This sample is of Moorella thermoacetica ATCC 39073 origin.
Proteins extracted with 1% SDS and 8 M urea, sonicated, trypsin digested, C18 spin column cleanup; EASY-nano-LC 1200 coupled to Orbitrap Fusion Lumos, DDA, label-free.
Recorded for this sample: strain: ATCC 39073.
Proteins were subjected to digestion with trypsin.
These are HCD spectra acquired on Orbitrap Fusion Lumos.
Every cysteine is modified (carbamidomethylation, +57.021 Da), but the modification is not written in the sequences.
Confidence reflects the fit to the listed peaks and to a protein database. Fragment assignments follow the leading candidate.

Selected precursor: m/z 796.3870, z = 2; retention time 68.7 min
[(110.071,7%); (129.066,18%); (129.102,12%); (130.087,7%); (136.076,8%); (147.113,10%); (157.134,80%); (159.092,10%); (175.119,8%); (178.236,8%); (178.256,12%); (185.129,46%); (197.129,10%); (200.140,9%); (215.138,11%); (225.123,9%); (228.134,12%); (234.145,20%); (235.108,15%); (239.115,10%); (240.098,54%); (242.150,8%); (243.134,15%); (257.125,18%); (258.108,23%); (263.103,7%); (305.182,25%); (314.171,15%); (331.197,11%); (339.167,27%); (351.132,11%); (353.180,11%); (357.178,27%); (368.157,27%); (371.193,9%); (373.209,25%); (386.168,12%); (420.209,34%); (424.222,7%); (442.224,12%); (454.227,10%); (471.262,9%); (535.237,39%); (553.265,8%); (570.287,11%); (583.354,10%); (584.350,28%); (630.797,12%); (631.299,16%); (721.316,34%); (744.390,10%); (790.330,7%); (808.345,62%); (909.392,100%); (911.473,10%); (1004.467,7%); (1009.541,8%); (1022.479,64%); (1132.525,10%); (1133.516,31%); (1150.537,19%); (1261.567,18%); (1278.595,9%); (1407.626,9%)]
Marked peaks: 147.113 is y1+, 234.145 is y2+, 305.182 is y3+, 420.209 is y4+, 535.237 is y5+, 721.316 is y6+, 808.345 is y7+, 909.392 is y8+, 1022.479 is y9+, 1150.537 is y10+, 1278.595 is y11+, 1407.626 is y12+, 185.129 is b2+, 314.171 is b3+, 570.287 is b5+, 129.102 is y1-H2O+, 130.087 is y1-NH3+, 790.330 is y7-H2O+, 1004.467 is y9-H2O+, 1132.525 is y10-H2O+, 1133.516 is y10-NH3+, 1261.567 is y11-NH3+, 630.797 is y11-H2O++, 424.222 is b4-H2O+, 553.265 is b5-NH3+, 157.134 is a2+, 197.129 is internal-LT-H2O, 215.138 is internal-LT, 225.123 is internal-LE-H2O, 240.098 is internal-EQ-H2O, 242.150 is internal-QL, 243.134 is internal-LE, 257.125 is internal-QQ, 258.108 is internal-EQ, 353.180 is internal-LEQ-H2O, 368.157 is internal-EQQ-H2O, 371.193 is internal-LEQ, 386.168 is internal-EQQ, 159.092 is imm(W), 631.299 is y11-H2O++ isotope
Call: ALEQQLTSWDDASK
Est. probability: 0.99
Modified residues: none
Formula: C68H106N18O26
Theoretical neutral mass: 1590.7526 Da
Bonds covered: 12 of 13
Observed mass: 1590.759 Da
Stretches of unproven order: A1-L2